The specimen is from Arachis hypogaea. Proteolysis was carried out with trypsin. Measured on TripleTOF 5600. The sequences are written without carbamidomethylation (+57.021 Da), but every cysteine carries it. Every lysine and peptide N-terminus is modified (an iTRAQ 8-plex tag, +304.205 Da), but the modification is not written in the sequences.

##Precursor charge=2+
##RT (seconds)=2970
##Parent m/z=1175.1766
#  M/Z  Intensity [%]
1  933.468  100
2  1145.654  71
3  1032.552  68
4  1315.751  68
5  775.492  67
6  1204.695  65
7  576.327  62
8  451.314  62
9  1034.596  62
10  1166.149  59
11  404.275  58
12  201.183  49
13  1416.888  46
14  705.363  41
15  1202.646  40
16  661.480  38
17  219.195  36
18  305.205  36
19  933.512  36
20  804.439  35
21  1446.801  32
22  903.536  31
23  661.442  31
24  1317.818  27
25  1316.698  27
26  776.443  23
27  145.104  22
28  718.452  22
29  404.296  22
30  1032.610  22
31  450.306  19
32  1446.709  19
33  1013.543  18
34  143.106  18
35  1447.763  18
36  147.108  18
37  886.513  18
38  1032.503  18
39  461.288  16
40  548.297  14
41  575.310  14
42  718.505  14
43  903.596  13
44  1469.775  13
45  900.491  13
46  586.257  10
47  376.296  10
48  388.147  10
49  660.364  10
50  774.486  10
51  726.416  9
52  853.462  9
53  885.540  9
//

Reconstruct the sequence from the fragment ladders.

The neutral mass is 2348.339 Da for the 2+ precursor at m/z 1175.1766.

y series read C-terminus first; origin at water plus a proton (19.018):
y1 451.314: +432.296 = K(+304.21)
y3 661.442: +210.128 = a gap that could be L/I + P
y? 775.492: +114.050 = possibly N, or G + G
y? 903.536: +128.044 = Q
y? 1034.596: +131.060 = M
y? 1204.695: +170.099 = a gap that could be A + V, or G + L/I
The whole peptide (MH+) lies 1144.65 above the last y ion, matching unidentified residues

b series, reading in from the N-terminus, initial value a proton (1.007):
b1 404.275: +403.268 = V with the terminal +304.21
b3 576.327: +172.052 = a gap that could be D + G
b4 705.363: +129.036 = E
b5 804.439: +99.076 = V
b6 933.468: +129.029 = E
b7 1032.552: +99.084 = V
b8 1145.654: +113.102 = L/I
b10 1315.751: +170.097 = a gap that could be A + V, or G + L/I
b11 1446.801: +131.050 = M

Together the steps give V(172.052 Da)EVEVL(170.097 Da)MQ(114.050 Da)(210.128 Da)K, with each open stretch written as its mass. L = Leu or Ile.

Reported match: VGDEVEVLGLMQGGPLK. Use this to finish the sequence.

172.052: GD, 172.048 by calculation
170.097: GL, 170.106 by calculation
114.050: GG, 114.043 by calculation
210.128: PL, 210.137 by calculation
Total: 2348.323 Da calculated, 2348.339 Da from the precursor.

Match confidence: confident
Interpreted peaks:
404.275  b1
451.314  y1
576.327  b3
661.442  y3
705.363  b4
775.492  y5
776.443  a5
804.439  b5
886.513  y6-NH3
903.536  y6
933.468  b6
1032.552  b7
1034.596  y7
1145.654  b8
1166.149  precursor-H2O++
1202.646  b9
1204.695  y9
1315.751  b10
1446.801  b11